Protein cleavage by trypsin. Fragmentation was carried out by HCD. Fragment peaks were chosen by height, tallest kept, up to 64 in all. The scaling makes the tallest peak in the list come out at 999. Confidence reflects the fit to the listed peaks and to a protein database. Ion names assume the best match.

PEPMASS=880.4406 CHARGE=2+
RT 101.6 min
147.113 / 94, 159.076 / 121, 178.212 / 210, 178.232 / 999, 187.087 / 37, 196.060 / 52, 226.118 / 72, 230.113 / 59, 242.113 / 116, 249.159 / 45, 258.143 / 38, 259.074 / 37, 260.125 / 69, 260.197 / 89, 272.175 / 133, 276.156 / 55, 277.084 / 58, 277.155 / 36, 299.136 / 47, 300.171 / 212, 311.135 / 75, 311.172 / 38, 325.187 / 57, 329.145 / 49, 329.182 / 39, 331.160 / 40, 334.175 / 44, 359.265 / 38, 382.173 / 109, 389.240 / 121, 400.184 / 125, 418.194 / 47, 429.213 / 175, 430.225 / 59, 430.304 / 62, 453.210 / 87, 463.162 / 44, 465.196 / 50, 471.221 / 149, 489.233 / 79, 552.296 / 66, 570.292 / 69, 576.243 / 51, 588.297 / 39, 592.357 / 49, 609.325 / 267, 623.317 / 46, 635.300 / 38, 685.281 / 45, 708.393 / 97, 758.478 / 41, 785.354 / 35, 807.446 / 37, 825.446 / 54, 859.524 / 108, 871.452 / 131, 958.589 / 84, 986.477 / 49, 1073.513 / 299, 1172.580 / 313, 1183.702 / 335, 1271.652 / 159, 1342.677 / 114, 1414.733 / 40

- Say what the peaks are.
  y1 +K 147.11 | y2 +E 276.16 | y3 +L 389.24 | y4 +Y 552.30 | y5 +G 609.33 | y6 +V 708.39 | y7 +Y 871.45 | y8 +D 986.48 | y9 +S 1073.51 | y10 +V 1172.58 | y11 +V 1271.65 | y12 +A 1342.68 | b2 +SA 159.08 | b3 +T 260.13 | b5 +SA 418.19 | b6 +A 489.23 | b7 +V 588.30 | y2-H2O 258.14 | b3-H2O 242.11 | b4-H2O 329.15 | b5-H2O 400.18 | b6-H2O 471.22 | b7-H2O 570.29 | int SAA 230.11 | int YL-CO 249.16 | int YL 277.16 | int SAAV 329.18 | int ATSA 331.16 | int GYL 334.18 | int VSDY 465.20

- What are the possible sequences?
  SATSAAVVSDYVGYLEK (almost certain, 99%)

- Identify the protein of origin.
  Acetyl-CoA carboxylase 1 (ACC1, Q38970), residues 566 to 582 (other genes whose proteins hold it: 3).

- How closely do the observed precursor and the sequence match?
  Theory gives m/z 880.4411; the error is then -0.5 ppm.